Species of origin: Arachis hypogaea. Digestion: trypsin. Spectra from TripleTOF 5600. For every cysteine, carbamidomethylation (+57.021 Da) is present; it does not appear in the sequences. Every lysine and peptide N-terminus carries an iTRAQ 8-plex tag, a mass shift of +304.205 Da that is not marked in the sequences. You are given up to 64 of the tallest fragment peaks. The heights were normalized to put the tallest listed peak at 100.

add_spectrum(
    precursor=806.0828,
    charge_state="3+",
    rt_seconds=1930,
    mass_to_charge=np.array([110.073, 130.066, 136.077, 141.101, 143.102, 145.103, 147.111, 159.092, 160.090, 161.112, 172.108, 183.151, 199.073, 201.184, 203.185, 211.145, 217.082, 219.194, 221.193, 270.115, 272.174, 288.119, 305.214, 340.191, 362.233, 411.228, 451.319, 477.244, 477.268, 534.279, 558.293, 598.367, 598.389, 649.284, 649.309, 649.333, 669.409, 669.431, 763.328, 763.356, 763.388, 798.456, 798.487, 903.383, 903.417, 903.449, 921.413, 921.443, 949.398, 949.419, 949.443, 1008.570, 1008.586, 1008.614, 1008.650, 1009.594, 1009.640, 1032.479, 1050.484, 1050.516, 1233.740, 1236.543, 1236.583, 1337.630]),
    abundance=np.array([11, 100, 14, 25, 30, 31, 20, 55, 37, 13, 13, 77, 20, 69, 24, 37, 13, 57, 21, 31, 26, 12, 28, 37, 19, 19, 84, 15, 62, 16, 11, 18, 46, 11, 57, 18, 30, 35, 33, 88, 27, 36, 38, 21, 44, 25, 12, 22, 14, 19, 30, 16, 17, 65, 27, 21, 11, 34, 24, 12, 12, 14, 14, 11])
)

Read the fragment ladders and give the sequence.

Precursor: m/z 806.0828; charge: 3+; neutral mass: 2415.227 Da.

For the y series, read from the C-terminus and start from water plus a proton (19.018):
y1 451.319: +432.301 = K(+304.21)
y2 598.389: +147.070 = F
y3 669.431: +71.042 = A
y4 798.456: +129.025 = E
From the last y ion up to MH+: 1617.78 = residues left unassigned

b-ion series, N-terminus onward, starting at 1.007 (a proton):
b1 362.233: +361.226 = G with the terminal +304.21
b2 477.268: +115.035 = D
b3 534.279: +57.011 = G
b4 649.309: +115.030 = D
b5 763.356: +114.047 = N
b6 949.443: +186.087 = W
b7 1050.484: +101.041 = T
b9 1236.543: +186.059 = a gap that may be A + D, or E + G (this step gives no order)

Across the two ladders, b 1236.543 to the complement of y 798.456: 382.24 = residues left unassigned

So far the sequence reads GDGDNWT{186.059}{382.24}EAFK, with masses in place of the unread parts.

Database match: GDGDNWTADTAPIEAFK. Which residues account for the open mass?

186.059 = AD (calculated 186.064)
382.24 = TAPI (calculated 382.222)
Calculated mass 2415.217 Da; observed 2415.227 Da.

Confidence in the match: high
Peak assignments: 159.092 -> immonium W | 288.119 -> internal TAD | 305.214 -> cleaved tag | 340.191 -> internal PIE | 362.233 -> b1 | 411.228 -> internal APIE | 451.319 -> y1 | 477.268 -> b2 | 534.279 -> b3 | 558.293 -> internal PIEAF | 598.389 -> y2 | 649.309 -> b4 | 669.431 -> y3 | 763.356 -> b5 | 798.456 -> y4 | 921.443 -> a6 | 949.443 -> b6 | 1008.614 -> y6 | 1032.479 -> b7-H2O | 1050.484 -> b7 | 1236.543 -> b9